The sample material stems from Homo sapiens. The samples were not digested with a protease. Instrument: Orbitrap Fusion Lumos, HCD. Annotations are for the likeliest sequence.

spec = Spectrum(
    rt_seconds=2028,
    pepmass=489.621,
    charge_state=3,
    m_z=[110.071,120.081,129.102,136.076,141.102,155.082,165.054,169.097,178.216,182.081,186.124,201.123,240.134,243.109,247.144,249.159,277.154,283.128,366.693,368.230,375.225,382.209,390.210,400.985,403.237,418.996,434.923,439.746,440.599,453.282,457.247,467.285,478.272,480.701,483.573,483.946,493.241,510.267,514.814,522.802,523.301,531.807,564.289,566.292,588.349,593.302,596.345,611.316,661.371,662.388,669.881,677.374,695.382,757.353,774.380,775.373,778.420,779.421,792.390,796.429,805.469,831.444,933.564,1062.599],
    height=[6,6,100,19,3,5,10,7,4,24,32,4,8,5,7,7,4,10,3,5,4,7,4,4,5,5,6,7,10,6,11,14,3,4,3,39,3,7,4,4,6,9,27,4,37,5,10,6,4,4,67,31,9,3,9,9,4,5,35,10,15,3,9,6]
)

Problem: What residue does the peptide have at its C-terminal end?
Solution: Residue: phenylalanine (F).

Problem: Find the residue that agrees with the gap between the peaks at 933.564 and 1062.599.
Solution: It works out to 129.035, which fits glutamate (E) (residue mass 129.043).

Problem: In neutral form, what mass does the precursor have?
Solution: 1465.841 Da = 3 × (m/z − 1.00728).

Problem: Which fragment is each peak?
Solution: 564.289: y4 | 677.374: y5 | 805.469: y6 | 403.237: y6^2+ | 933.564: y7 | 467.285: y7^2+ | 1062.599: y8 | 531.807: y8^2+ | 588.349: y9^2+ | 669.881: y10^2+ | 662.388: b5 | 522.802: y8-H2O^2+ | 661.371: y10-NH3^2+ | 483.946: prec-NH3^3+ | 243.109: int(NQ) | 249.159: int(YL-CO) | 277.154: int(YL) | 120.081: imm. F | 136.076: imm. Y

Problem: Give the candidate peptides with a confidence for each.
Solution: KYLEKKINQRF (0.99)

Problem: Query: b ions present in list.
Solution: b5.

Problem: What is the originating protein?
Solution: Flavin-containing monooxygenase 5 (FMO5, P49326), residues 255 to 265.

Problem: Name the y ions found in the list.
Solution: y4, y5, y6, y7, y8, y9 and y10.

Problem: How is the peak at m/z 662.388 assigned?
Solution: You are looking at b5 at m/z 662.388, which corresponds to the first 5 residues (KYLEK), charge 1+.